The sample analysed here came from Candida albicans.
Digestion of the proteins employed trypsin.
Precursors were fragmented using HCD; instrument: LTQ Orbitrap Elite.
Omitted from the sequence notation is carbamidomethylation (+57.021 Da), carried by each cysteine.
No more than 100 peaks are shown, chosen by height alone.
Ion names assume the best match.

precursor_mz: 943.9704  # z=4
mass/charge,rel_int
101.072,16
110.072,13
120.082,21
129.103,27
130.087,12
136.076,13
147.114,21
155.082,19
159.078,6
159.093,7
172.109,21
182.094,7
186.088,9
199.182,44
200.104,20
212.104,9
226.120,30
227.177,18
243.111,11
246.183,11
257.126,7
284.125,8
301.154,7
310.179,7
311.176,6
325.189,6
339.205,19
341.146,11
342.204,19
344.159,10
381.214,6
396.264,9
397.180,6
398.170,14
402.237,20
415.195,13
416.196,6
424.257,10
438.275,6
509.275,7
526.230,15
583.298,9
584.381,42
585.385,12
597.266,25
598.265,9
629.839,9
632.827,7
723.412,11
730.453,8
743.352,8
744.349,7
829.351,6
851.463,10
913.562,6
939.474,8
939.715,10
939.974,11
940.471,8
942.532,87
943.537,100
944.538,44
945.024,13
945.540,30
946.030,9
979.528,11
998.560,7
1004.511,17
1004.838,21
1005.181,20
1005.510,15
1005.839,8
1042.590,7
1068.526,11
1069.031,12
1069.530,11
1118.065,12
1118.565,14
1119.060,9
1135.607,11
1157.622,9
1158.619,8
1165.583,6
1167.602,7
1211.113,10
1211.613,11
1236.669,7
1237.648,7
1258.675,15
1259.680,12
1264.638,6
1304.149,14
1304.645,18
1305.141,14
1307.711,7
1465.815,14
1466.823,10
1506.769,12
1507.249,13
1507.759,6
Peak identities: 147.114 is y(1) +K | 246.183 is y(2) +V | 584.381 is y(6) | 913.562 is y(9) +NSK | 1042.590 is y(10) +E | 1157.622 is y(11) +D | 1258.675 is y(12) +T | 629.839 is y(12)++ | 583.298 is y(17)+++ | 1004.511 is y(27)+++ | 200.104 is b(2) +QA | 301.154 is b(3) +T | 415.195 is b(5) +GG | 129.103 is y(1)-H2O | 130.087 is y(1)-NH3 | 182.094 is b(2)-H2O | 284.125 is b(3)-NH3 | 341.146 is b(4)-NH3 | 397.180 is b(5)-H2O | 398.170 is b(5)-NH3 | 526.230 is b(6)-NH3 | 597.266 is b(7)-NH3 | 743.352 is b(8)-H2O | 101.072 is a(1) | 172.109 is a(2) | 939.474 is prec-NH3++++ | 226.120 is PGA internal | 243.111 is GGQ internal | 257.126 is GQA internal | 339.205 is PQL internal | 344.159 is TGGQ internal | 438.275 is PGAIV internal | 110.072 is imm. H | 120.082 is imm. F | 159.093 is imm. W | 416.196 is b(5) 13C | 585.385 is y(6) 13C | 598.265 is b(7)-NH3 13C | 744.349 is b(8)-H2O 13C | 1004.838 is y(27)+++ 13C | 1158.619 is y(11) 13C | 1259.680 is y(12) 13C
Top hit: QATGGQAFPQLIFDHWQVMSGDVTDENSKPGAIVK at M+1 (leaning, 65%) or QATGGQAFPQLIFDHWQ(deam)VMSGDVTDENSKPGAIVK (doubtful, 20%)
Protein match: Elongation factor 2 (EFT2, Q5A0M4)
Protein positions: 786-820
Observed mass: 3771.852 Da (M+1 peak)